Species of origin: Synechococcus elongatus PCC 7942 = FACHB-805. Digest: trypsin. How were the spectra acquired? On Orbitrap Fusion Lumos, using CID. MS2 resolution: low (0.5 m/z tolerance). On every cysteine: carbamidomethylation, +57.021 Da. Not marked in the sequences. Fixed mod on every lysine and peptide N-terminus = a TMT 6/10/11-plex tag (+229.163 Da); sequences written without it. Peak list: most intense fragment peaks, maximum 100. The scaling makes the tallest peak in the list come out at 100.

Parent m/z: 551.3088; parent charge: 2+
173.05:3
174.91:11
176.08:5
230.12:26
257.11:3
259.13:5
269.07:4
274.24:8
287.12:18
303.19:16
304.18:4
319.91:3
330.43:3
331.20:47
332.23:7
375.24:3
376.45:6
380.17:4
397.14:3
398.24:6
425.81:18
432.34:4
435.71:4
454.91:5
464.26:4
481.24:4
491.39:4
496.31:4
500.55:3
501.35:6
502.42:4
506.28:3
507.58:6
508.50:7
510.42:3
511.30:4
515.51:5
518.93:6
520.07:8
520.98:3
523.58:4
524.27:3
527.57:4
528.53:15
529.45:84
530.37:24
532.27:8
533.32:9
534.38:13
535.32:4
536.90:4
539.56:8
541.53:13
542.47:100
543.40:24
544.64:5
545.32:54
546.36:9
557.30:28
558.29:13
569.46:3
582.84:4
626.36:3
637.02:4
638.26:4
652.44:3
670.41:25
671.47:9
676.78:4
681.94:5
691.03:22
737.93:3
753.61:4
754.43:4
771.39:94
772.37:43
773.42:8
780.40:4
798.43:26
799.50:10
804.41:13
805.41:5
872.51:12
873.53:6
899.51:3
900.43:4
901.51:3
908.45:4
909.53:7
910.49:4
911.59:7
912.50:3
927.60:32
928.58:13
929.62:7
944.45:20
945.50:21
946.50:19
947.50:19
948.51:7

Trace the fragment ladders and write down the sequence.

The precursor is at m/z 551.3088, its charge is 2+, and its neutral mass is 1100.603 Da.

y ladder, read from the C-terminal end, beginning with water plus a proton (19.018):
y2 304.18: +285.16 = a gap consistent with E + R, or V + W
y3 432.34: +128.16 = Q
y4 545.32: +112.98 = L/I
y6 771.39: +226.07 = a gap consistent with E + P, or L/I + L/I
From the last y ion to the intact peptide (MH+): 330.22 = T with the terminal +229.16

Beginning at a proton (1.007), read the b ions from the N-terminus:
b1 331.20: +330.19 = T with the terminal +229.16
b3 557.30: +226.10 = a gap consistent with E + P, or L/I + L/I
b4 670.41: +113.11 = L/I
b5 798.43: +128.02 = Q
b6 927.60: +129.17 = E
Gap between the last b ion and the whole peptide (MH+, less water): 156.00 = R

Combined: T<226.10>LQER. These steps give only the mass of each gap. Any L could be I.

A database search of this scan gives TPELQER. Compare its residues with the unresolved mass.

PE accounts for the 226.10 gap (calc. 226.095).
Calculated mass 1100.603 Da; observed 1100.603 Da.

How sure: almost certain
Peak identities: y2 304.18 | y3 432.34 | y4 545.32 | y6 771.39 | b1 331.20 | b3 557.30 | b4 670.41 | b5 798.43 | b6 927.60 | y2-NH3 287.12 | b4-H2O 652.44 | b5-H2O 780.40 | b6-H2O 909.53 | a1 303.19 | a3 529.45 | prec-H2O++ 542.47 | y4 isotope 546.36 | b3 isotope 558.29 | b4 isotope 671.47 | y6 isotope 772.37 | b5 isotope 799.50 | b6 isotope 928.58